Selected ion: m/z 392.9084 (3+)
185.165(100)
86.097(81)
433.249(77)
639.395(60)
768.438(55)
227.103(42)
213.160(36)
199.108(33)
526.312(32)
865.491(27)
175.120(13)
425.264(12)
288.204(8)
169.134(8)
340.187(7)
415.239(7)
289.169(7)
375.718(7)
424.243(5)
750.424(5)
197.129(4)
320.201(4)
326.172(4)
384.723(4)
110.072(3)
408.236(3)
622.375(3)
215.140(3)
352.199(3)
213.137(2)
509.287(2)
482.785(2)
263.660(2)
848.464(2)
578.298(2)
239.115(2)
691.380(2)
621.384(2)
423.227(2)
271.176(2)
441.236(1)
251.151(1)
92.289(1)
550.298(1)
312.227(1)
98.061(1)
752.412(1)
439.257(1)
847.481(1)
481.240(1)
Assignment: VIVPELTHIR
Reliability: high
Chemical formula: C54H93N15O14
Calculated monoisotopic mass: 1175.7026 Da
Error: +0.6 ppm
Protein match: Cytochrome c oxidase subunit 2 (cox2, A0A0E3SWY7)
Organism: Gibberella zeae
Stretches of unproven order: V1-I2
What each peak is: 86.097 [imm(L/I)]; 110.072 [imm(H)]; 169.134 [int VP-CO]; 175.120 [y(1)+]; 185.165 [a(2)+]; 197.129 [int VP]; 199.108 [int PE-CO]; 213.137 [y(3)++]; 213.160 [b(2)+]; 215.140 [int LT]; 227.103 [int PE]; 239.115 [int TH]; 251.151 [int HI]; 263.660 [y(4)++]; 271.176 [y(2)-NH3+]; 288.204 [y(2)+]; 289.169 [y(7)+++]; 312.227 [b(3)+]; 320.201 [y(5)++]; 326.172 [int VPE]; 340.187 [int PEL]; 352.199 [int LTH]; 375.718 [y(6)-H2O++]; 384.723 [y(6)++]; 408.236 [y(3)-NH3+]; 424.243 [y(7)-H2O++]; 425.264 [y(3)+]; 433.249 [y(7)++]; 439.257 [int IVPE]; 441.236 [int PELT]; 481.240 [int ELTH]; 482.785 [y(8)++]; 509.287 [y(4)-NH3+]; 526.312 [y(4)+]; 578.298 [int PELTH]; 621.384 [y(5)-H2O+]; 622.375 [y(5)-NH3+]; 639.395 [y(5)+]; 691.380 [int PELTHI]; 750.424 [y(6)-H2O+]; 768.438 [y(6)+]; 847.481 [y(7)-H2O+]; 848.464 [y(7)-NH3+]; 865.491 [y(7)+]

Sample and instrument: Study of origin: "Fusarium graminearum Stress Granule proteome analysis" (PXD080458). Species: Fusarium graminearum. The sample: extract: stress granule-enriched fraction. Proteolysis was carried out with trypsin. The data come from Q Exactive.